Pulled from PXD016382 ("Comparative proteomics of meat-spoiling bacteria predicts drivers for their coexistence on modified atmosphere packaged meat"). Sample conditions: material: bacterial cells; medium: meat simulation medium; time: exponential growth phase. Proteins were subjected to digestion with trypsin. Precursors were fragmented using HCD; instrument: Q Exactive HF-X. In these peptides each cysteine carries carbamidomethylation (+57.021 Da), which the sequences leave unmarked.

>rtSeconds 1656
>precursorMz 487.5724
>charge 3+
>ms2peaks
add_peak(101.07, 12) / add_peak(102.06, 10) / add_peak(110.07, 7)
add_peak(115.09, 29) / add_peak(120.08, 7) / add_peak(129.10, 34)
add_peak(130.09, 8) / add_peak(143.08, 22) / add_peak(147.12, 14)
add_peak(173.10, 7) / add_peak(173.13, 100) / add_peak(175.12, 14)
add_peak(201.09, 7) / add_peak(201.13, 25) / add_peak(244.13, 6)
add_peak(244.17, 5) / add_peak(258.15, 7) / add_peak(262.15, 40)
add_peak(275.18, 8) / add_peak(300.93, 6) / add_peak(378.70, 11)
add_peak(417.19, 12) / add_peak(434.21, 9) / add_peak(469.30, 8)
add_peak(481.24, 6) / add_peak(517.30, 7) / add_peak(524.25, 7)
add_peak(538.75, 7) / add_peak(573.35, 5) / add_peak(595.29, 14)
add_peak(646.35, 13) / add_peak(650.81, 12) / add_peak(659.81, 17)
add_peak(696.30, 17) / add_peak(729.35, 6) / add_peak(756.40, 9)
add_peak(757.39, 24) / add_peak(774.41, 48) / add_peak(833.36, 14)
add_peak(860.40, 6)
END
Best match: AAELDKHGDFDSR
How sure: 99%
Modifications: none
Calculated mass: 1459.6692 Da
Matched intensity: 39%
Bond coverage: 9 of 12
Species: Brochothrix thermosphacta
Neutral mass: 1459.695 Da
Specificity: one end was not made by the enzyme
Order not shown by the fragments: G8-D9, F10-D11
Ion assignments:
102.06,Imm-E
110.07,Imm-H
115.09,a2
120.08,Imm-F
143.08,b2
175.12,y1
244.13,a3
262.15,y2
417.19,y7++
481.24,y8++
524.25,y4
538.75,y9++
595.29,y10++
650.81,y11-H2O++
659.81,y11++
696.30,y6
833.36,y7